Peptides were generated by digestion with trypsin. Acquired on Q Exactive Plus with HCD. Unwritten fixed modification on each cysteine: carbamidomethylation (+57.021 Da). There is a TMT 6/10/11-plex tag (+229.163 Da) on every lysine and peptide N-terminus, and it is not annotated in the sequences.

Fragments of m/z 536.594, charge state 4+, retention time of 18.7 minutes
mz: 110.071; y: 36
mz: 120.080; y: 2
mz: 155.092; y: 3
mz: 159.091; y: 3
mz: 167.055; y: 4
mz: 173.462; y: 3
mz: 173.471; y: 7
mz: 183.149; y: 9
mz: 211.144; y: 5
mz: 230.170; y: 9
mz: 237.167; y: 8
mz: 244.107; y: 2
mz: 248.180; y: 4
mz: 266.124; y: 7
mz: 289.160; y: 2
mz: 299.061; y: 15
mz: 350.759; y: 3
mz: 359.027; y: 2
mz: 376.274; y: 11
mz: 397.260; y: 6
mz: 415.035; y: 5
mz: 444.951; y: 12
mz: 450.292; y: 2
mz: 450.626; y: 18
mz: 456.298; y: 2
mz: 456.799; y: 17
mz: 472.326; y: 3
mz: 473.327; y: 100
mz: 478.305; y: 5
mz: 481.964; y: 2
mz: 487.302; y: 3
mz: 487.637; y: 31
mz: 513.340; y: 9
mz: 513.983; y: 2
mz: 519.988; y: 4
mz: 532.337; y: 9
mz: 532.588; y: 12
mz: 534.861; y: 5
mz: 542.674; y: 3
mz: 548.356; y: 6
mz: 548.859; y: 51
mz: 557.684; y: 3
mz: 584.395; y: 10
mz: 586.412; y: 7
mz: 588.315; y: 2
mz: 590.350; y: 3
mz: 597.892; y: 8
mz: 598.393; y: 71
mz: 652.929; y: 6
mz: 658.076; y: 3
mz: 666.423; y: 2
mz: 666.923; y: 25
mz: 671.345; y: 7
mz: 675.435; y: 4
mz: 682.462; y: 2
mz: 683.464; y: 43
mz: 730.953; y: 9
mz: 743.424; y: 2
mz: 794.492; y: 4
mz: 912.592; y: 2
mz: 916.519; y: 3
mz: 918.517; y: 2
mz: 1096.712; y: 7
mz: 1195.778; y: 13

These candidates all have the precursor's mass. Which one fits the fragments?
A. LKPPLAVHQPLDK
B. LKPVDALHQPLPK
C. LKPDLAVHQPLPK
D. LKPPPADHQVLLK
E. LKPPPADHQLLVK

Choice C, LKPDLAVHQPLPK.

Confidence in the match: 99%
Explained peaks:
mz,ion
110.07,imm(H)
183.15,int. PL-CO
211.14,int. PL
230.17,tag ion
237.17,y2 2+
266.12,int. HQ
350.76,b2 2+
376.27,y1
444.95,b8 3+
456.30,y2-NH3
456.80,b4 2+
473.33,y2
487.64,b9 3+
513.34,b5 2+
519.99,b10 3+
532.34,precursor-NH3 4+
532.59,precursor-NH3 4+ iso1
548.86,b6 2+
557.68,b11 3+
586.41,y3
598.39,b7 2+
666.92,b8 2+
683.46,y4
730.95,b9 2+
794.49,y5-NH3
912.59,b4
1096.71,b6
1195.78,b7